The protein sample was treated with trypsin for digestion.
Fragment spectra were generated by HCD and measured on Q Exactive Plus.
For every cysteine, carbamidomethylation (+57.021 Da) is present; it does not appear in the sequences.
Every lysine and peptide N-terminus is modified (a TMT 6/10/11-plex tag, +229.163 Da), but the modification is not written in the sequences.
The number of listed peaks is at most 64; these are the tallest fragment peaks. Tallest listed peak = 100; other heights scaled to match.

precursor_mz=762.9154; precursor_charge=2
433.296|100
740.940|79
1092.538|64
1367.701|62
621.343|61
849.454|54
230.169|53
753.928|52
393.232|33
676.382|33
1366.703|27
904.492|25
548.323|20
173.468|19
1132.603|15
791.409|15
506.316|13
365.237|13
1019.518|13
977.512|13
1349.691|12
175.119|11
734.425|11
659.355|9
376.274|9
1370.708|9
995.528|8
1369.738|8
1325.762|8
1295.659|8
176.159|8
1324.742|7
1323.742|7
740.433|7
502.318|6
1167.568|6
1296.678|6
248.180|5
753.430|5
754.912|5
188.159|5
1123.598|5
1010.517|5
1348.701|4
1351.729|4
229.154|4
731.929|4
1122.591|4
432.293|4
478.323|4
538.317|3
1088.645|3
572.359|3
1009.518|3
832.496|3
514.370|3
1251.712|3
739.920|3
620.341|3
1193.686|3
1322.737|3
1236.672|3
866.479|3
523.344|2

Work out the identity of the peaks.
376.274 = y1, 433.296 = y2, 548.323 = y3, 676.382 = y4, 791.409 = y5, 904.492 = y6, 1019.518 = y7, 1132.603 = y8, 393.232 = b1, 506.316 = b2, 621.343 = b3, 734.425 = b4, 849.454 = b5, 977.512 = b6, 1092.538 = b7, 659.355 = y4-17, 365.237 = a1, 478.323 = a2, 230.169 = cleaved tag

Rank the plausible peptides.
YLDLDQN(+0.98)GK, 0.99

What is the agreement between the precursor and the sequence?
The calculated m/z comes out at 762.9191, for an error of -4.9 ppm.

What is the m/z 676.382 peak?
The signal at m/z 676.382 corresponds to y4, namely the last 4 residues (QNGK), charge 1+.

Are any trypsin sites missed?
No site was missed.

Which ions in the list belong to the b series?
b1, b2, b3, b4, b5, b6 and b7.